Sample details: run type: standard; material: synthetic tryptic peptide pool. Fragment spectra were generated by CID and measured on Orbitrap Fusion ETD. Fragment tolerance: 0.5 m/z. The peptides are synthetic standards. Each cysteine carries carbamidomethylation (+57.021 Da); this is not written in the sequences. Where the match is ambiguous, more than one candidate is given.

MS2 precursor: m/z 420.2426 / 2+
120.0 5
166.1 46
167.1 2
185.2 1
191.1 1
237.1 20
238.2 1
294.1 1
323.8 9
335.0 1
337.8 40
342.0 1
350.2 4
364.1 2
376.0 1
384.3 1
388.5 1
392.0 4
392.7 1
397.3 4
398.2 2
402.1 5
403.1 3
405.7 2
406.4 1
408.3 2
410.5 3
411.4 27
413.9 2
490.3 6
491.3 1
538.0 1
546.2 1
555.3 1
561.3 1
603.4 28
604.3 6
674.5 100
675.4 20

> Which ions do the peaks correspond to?
166.1 y1 +F
237.1 y2 +A
350.2 y3 +L
392.0 y7^2+
490.3 b5
603.4 b6 +L
674.5 b7 +A
337.8 b7^2+
411.4 parent-18^2+
120.0 immonium F
491.3 b5 iso1
604.3 b6 iso1
675.4 b7 iso1

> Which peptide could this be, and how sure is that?
GHVPVLAF
Assignment confidence: confident, 99%

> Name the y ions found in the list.
y1, y2, y3 and y7.